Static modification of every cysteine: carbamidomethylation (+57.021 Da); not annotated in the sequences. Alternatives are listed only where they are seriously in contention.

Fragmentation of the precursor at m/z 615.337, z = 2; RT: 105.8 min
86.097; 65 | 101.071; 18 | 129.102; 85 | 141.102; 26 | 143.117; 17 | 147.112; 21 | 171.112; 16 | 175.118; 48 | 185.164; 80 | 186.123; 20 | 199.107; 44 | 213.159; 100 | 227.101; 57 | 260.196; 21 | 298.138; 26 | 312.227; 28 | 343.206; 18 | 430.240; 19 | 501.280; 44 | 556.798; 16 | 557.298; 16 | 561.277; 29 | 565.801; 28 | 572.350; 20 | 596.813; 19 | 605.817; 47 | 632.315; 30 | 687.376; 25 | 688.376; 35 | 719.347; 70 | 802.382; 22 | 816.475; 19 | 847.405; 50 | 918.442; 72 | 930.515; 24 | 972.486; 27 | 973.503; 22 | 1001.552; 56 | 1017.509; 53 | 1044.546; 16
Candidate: LVVAQSAMSPAR
Confidence: 0.99
Lower-ranked matches: none close
Mods: none
Calculated monoisotopic mass: 1228.6598 Da
Share of listed intensity explained: 49%
Bonds covered: 9 of 11
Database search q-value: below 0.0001
Precursor neutral mass: 1228.659 Da
Residues whose order the peaks leave open: L1-V2, P10-A11
What each peak is: 86.097: imm. L/I; 101.071: imm. Q; 143.117: int VA-28; 171.112: int VA; 175.118: y1; 185.164: a2; 213.159: b2; 312.227: b3; 343.206: y3; 430.240: y4; 561.277: y5; 632.315: y6; 719.347: y7; 847.405: y8; 918.442: y9; 1017.509: y10

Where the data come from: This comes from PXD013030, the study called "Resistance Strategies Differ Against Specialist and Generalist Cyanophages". The study examines how naturally resistant marine Synechococcus cyanobacteria resist infection by specialist and generalist cyanophages, and whether resistance acts outside the cell (blocking entry) or inside it (arrest during infection). Proteomics was run on cyanobacterial cultures infected with cyanophages, plus an uninfected culture. Conditions of this sample: organism: Synechococcus; treatment: cyanophage infection. The sample was digested using trypsin. The peptide ions were fragmented by HCD; the mass spectrometer was Q Exactive.